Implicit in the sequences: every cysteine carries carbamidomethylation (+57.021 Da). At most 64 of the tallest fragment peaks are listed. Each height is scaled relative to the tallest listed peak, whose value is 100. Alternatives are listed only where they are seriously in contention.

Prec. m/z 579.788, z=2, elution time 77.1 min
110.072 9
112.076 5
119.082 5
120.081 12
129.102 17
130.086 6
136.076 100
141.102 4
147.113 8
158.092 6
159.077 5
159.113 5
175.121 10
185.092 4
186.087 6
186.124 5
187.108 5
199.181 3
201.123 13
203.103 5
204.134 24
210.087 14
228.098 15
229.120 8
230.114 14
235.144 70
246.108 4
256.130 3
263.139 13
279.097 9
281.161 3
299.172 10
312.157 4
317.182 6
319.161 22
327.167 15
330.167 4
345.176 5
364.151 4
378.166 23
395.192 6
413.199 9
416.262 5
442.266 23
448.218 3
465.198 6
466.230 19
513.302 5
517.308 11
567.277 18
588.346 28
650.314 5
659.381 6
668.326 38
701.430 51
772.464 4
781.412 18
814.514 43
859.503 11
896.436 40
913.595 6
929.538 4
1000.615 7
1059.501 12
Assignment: VYDITTFDGK
Assignment confidence: confident
Calculated monoisotopic mass: 1157.5605 Da
Share of listed intensity explained: 58%
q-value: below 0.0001
Observed mass: 1157.561 Da
Fragment ions:
  120.081 imm F
  129.102 y1-H2O
  130.086 y1-NH3
  136.076 imm Y
  147.113 y1
  185.092 int TT-H2O
  186.124 y2-H2O
  187.108 y2-NH3
  201.123 int DI-CO
  203.103 int TT
  204.134 y2
  229.120 int DI
  235.144 a2
  263.139 b2
  279.097 int YD
  312.157 int DIT-H2O
  319.161 y3
  330.167 int DIT
  364.151 int TFD
  378.166 b3
  448.218 y4-H2O
  465.198 int TTFD
  466.230 y4
  567.277 y5
  650.314 y6-H2O
  668.326 y6
  781.412 y7
  896.436 y8
  1059.501 y9

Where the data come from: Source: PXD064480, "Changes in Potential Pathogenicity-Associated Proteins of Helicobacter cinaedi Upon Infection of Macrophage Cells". The biological material was derived from Helicobacter cinaedi CCUG 18818 = ATCC BAA-847. The sample: strain: ATCC BAA-847. Digested with trypsin. Instrument of acquisition: Q Exactive HF.